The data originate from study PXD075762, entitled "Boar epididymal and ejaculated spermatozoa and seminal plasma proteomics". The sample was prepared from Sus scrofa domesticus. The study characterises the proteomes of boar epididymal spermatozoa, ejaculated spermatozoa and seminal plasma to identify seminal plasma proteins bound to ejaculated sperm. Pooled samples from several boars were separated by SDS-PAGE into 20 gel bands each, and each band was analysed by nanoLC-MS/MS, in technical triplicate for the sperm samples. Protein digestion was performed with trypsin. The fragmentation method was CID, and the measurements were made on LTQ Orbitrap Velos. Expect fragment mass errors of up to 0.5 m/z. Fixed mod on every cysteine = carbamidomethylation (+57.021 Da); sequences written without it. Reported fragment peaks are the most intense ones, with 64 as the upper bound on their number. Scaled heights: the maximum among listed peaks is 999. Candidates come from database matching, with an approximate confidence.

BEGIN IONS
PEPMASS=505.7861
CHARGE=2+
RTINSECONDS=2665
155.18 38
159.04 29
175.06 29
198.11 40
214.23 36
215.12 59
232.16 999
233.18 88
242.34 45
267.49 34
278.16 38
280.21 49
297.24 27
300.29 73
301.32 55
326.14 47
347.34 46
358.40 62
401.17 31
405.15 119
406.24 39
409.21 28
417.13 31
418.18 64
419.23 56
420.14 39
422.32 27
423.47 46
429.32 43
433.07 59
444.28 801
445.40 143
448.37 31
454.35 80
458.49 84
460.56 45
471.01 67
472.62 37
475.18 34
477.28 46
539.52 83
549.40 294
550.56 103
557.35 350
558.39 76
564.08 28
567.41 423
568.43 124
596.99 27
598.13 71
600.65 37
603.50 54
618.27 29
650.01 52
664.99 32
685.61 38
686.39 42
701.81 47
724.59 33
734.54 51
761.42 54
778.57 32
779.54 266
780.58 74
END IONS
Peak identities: y_2 +GR at 232.16, y_3 +D at 347.34, y_4 +P at 444.28, y_5 +L at 557.35, b_3 +(-17.03)-QTL at 326.14, b_4 +K at 454.35, b_5 +L at 567.41, b_7 +PD at 779.54, y_2-NH3 at 215.12, b_5-H2O at 549.40, b_7-H2O at 761.42, y_4 13C at 445.40, b_5-H2O 13C at 550.56, y_5 13C at 558.39, b_5 13C at 568.43
Candidates, best first:
1. (-17.03)-QTLKLPDGR	very high, 99%
PTMs: cyclisation to pyroglutamate on the N-terminus; Formula: C44H75N13O14; Theoretical neutral mass: 1009.5556 Da; Explained intensity: 63%; Cleavages seen: 5 of 8; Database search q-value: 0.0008; Protein match: Actin like 9 (ACTL9, A0A4X1VLN3); Taxon: Sus scrofa; Residues whose order the peaks leave open: Q1-L3, G8-R9